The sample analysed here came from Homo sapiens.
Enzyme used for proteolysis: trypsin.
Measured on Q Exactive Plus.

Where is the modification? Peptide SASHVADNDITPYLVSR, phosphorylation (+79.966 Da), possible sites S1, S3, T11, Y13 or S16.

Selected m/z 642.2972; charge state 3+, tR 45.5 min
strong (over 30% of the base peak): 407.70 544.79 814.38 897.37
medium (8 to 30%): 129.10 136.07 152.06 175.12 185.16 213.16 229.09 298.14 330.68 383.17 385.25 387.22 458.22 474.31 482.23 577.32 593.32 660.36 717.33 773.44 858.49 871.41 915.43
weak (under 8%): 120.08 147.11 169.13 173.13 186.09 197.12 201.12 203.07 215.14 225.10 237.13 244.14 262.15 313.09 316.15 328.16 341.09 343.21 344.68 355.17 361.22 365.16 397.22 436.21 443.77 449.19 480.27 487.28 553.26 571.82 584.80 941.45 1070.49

The site is Y13, that is, SASHVADNDITPY(+79.97)LVSR. Compatible with y6^2+ at 407.70, y5 at 717.33 and y6 at 814.38: Y13. Not compatible: T11. Localization to Y13 is in line with y2 at 262.15, y3 at 361.22 and y4 at 474.31; localization to S16 is not. Looking at y6^2+ at 407.70, y6 at 814.38 and b9 at 897.37, the match is with Y13, not with S3.

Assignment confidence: confident
Interpreted peaks: 407.70 is y6^2+; 814.38 is y6; 897.37 is b9; 915.43 is y7; 185.16 is int(LV-CO); 482.23 is b5; 175.12 is y1; 717.33 is y5; 458.22 is y7^2+; 383.17 is b4; 213.16 is int(LV); 474.31 is y4; 262.15 is y2; 313.09 is int(PY(+79.97)-CO); 341.09 is int(PY(+79.97)); 361.22 is y3; 449.19 is b9^2+; 343.21 is y3-H2O; 225.10 is int(SH); 355.17 is a4; 244.14 is y2-H2O; 215.14 is int(IT); 365.16 is b4-H2O; 237.13 is int(HV)